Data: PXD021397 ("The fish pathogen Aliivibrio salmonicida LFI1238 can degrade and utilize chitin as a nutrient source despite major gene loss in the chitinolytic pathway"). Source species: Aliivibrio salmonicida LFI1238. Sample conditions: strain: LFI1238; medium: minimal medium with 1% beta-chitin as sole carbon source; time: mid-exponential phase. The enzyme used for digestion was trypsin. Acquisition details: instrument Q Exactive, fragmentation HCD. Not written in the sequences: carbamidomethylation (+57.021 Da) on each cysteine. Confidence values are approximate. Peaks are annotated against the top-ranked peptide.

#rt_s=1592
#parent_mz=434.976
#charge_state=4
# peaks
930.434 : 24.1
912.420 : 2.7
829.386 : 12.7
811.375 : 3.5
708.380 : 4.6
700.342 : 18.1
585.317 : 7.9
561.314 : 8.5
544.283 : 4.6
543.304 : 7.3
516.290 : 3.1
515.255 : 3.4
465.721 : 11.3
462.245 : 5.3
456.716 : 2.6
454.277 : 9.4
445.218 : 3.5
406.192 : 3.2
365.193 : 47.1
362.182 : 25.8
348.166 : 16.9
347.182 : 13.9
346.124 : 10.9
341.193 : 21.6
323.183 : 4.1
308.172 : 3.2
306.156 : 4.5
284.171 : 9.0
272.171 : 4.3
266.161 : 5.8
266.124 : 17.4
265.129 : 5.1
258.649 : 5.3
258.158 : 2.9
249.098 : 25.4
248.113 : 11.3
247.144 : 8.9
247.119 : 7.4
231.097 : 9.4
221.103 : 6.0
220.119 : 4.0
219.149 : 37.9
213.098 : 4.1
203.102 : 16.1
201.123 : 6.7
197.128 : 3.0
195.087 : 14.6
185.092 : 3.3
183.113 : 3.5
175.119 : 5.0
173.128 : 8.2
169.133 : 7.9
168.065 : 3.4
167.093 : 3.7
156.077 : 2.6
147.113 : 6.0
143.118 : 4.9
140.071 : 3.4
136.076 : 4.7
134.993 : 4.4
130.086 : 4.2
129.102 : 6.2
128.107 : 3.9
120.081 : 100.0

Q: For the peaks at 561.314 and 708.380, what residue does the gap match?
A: Spacing 147.066 -> phenylalanine (F), residue mass 147.068.

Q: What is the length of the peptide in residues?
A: A total of 15 residues.

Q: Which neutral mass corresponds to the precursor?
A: 1735.875 Da, obtained as 4 × (m/z − 1.00728).

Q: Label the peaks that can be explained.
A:
147.113 → y1
284.171 → y2
341.193 → y3
454.277 → y4
585.317 → y5
700.342 → y6
829.386 → y7
930.434 → y8
465.721 → y8(2+)
515.255 → y9(2+)
266.124 → b2
365.193 → b3
462.245 → b4
561.314 → b5
708.380 → b6
129.102 → y1-H2O
130.086 → y1-NH3
266.161 → y2-H2O
323.183 → y3-H2O
811.375 → y7-H2O
406.192 → y7-H2O(2+)
912.420 → y8-H2O
456.716 → y8-H2O(2+)
248.113 → b2-H2O
249.098 → b2-NH3
347.182 → b3-H2O
348.166 → b3-NH3
445.218 → b4-NH3
543.304 → b5-H2O
544.283 → b5-NH3
167.093 → int(GH-CO)
169.133 → int(VP-CO)
173.128 → int(VT-CO)
183.113 → int(VT-H2O)
195.087 → int(GH)
197.128 → int(VP)
201.123 → int(VT)
203.102 → int(TE-CO)
219.149 → int(VF-CO)
231.097 → int(TE)
247.144 → int(VF)
308.172 → int(IGH)
346.124 → int(TED)
120.081 → immonium F

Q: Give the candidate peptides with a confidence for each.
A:
1. QHVPVFVTEDMIGHK [99%]

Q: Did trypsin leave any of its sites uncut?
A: None were missed.

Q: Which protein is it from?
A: Small ribosomal subunit protein uS19 (rpsS, B6EPS9), residues 56 to 70.

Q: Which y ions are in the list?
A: y1, y2, y3, y4, y5, y6, y7, y8 and y9.

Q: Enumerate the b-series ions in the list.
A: b2, b3, b4, b5 and b6.